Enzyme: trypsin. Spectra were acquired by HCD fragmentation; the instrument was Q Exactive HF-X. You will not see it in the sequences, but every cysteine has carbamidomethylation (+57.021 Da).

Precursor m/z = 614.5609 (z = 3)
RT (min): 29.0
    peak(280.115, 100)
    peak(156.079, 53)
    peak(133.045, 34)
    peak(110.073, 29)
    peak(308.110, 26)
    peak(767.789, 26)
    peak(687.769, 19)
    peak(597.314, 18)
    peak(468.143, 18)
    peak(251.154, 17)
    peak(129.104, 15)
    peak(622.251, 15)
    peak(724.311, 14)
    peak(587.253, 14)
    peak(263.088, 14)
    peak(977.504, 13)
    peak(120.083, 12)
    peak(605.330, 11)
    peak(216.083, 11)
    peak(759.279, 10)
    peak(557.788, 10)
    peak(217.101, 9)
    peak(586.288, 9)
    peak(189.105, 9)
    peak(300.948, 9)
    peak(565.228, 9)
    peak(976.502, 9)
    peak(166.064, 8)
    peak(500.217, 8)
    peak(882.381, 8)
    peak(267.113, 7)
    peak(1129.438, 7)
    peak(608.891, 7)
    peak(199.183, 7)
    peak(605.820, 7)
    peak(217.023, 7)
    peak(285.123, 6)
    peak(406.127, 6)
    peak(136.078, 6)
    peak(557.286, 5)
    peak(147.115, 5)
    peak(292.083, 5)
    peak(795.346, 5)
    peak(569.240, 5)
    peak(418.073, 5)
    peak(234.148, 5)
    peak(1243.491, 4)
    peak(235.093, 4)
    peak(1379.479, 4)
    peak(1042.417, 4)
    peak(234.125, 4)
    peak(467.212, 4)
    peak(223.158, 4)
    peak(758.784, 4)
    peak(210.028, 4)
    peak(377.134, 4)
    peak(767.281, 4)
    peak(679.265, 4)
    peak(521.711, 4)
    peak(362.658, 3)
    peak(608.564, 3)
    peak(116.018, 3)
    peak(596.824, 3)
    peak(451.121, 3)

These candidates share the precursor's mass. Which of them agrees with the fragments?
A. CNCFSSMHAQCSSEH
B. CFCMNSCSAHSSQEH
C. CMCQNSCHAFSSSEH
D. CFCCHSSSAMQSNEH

Choose B, CFCMNSCSAHSSQEH. How many b and y ions does each candidate match? 2 for A, 18 for B, 3 for C and 6 for D.

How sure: secure
Ion assignments: 110.073 [Imm-H]; 120.083 [Imm-F]; 133.045 [a1+]; 156.079 [y1+]; 267.113 [y2-H2O+]; 280.115 [a2+]; 285.123 [y2+]; 292.083 [internal CM]; 308.110 [b2+]; 362.658 [y6++]; 406.127 [internal CMN]; 468.143 [b3+]; 500.217 [y4+]; 521.711 [y9++]; 565.228 [y10++]; 569.240 [y5-H2O+]; 587.253 [y5+]; 608.564 [prec-H2O+++]; 608.891 [prec-NH3+++]; 622.251 [y11++]; 687.769 [y12++]; 724.311 [y6+]; 758.784 [y13-H2O++]; 759.279 [y13-NH3++]; 767.789 [y13++]; 795.346 [y7+]; 882.381 [y8+]; 1042.417 [y9+]; 1129.438 [y10+]; 1243.491 [y11+]